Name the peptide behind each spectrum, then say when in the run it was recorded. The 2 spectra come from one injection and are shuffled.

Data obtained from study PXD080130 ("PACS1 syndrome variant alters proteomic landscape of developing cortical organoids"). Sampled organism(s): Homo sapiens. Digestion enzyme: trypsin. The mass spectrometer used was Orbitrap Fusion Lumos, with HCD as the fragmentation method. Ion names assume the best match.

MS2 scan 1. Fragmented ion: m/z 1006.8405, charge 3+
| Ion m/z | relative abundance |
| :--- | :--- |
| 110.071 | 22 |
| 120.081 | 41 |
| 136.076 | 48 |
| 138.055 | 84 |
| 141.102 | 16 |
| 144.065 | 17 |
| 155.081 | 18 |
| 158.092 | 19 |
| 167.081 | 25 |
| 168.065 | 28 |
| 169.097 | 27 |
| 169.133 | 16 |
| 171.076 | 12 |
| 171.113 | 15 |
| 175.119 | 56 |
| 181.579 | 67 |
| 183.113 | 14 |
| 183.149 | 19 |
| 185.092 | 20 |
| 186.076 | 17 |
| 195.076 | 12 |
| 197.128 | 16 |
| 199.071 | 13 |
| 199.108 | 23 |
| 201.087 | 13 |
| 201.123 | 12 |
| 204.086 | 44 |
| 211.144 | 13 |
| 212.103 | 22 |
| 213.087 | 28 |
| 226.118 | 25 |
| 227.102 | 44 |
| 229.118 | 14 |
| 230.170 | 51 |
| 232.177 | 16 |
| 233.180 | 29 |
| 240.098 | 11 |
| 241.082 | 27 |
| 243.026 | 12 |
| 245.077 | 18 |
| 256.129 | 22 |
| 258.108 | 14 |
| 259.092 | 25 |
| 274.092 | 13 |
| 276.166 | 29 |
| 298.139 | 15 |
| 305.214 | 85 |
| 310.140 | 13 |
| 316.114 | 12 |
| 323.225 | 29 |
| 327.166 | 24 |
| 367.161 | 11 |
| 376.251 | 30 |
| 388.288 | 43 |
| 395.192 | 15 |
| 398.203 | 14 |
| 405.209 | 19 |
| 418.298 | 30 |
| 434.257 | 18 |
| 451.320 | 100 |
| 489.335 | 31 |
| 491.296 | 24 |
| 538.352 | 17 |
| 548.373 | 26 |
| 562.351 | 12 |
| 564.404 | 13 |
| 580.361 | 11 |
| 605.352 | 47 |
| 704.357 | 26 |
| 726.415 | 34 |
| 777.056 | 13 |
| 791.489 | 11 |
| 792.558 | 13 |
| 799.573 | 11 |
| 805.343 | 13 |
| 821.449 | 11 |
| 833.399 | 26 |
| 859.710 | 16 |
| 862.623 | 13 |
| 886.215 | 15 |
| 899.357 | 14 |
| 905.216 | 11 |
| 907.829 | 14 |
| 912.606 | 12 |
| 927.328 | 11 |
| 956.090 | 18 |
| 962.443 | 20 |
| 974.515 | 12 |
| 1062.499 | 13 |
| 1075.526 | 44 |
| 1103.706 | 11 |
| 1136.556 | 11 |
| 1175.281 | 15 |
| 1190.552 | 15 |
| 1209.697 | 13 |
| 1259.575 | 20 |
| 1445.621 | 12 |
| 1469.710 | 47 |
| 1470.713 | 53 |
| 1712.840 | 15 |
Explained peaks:
mz,ion
158.092,y1-NH3
175.119,y1
276.166,y2
305.214,intact tag
405.209,y3
434.257,b1
491.296,b3++
605.352,b5++
704.357,y6
726.415,b7++
833.399,y7
962.443,y8
1075.526,y9
1190.552,y10
1209.697,b5
1259.575,y11-H3PO4
1469.710,y13-H3PO4
1470.713,y13-H3PO4 iso1
First choice: (tmtpro)-EK(tmtpro)DLDLEPLS(ph)DLEEGLEETR, almost certain
Retention time: 153.3 min

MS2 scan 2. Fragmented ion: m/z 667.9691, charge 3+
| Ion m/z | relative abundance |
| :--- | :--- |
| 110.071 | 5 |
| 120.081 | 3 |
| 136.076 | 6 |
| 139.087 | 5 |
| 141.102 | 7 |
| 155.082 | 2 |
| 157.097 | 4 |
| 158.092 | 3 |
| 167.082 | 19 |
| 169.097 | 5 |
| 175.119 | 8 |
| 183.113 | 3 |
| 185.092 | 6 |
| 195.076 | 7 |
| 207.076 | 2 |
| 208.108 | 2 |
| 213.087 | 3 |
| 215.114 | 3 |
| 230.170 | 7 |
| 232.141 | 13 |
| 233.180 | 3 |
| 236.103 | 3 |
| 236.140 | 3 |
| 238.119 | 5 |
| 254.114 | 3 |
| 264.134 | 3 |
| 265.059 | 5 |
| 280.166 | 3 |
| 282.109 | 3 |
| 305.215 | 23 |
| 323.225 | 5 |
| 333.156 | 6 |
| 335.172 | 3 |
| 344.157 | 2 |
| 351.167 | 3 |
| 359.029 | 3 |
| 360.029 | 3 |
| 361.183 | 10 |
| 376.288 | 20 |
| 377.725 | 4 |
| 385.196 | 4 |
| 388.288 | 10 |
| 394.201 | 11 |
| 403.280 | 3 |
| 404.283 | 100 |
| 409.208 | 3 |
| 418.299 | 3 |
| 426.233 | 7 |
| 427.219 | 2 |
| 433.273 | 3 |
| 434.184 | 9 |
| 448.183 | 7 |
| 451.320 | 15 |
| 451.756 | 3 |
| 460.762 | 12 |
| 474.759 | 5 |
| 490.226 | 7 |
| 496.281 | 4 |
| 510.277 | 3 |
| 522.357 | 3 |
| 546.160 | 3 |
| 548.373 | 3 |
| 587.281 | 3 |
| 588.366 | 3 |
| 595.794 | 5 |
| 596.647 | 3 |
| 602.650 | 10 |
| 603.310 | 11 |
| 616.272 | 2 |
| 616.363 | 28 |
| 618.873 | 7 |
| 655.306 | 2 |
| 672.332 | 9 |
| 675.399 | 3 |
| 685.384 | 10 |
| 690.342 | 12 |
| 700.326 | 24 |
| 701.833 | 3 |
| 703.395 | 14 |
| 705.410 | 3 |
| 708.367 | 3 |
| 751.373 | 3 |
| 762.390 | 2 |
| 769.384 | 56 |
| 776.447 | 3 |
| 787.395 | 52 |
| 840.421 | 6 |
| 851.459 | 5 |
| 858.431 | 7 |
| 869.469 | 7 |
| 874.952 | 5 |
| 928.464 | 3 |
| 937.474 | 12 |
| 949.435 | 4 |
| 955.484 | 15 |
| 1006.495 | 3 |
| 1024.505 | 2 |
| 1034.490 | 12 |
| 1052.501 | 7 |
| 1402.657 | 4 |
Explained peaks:
mz,ion
141.102,internal-PA-CO
157.097,internal-PS-CO
158.092,y1-NH3
167.082,internal-PS-H2O
169.097,internal-PA
175.119,y1
185.092,internal-PS
213.087,internal-PD
215.114,y2-NH3
232.141,y2
265.059,internal-S(ph)P
305.215,intact tag
344.157,y3-NH3
361.183,y3
376.288,a1
385.196,y7-H2O++
394.201,y7++
404.283,b1
427.219,internal-PSLE
490.226,y4
588.366,a3
603.310,y5
616.363,b3
672.332,y6-H2O
685.384,b4-H3PO4
690.342,y6
769.384,y7-H2O
787.395,y7
840.421,y8-H2O
858.431,y8
937.474,y9-H2O
949.435,b6-H3PO4
955.484,y9
1024.505,y10-H3PO4
First choice: (tmtpro)-VPDS(ph)PS(ph)PAPSLEEGR, almost certain
Retention time: 102.6 min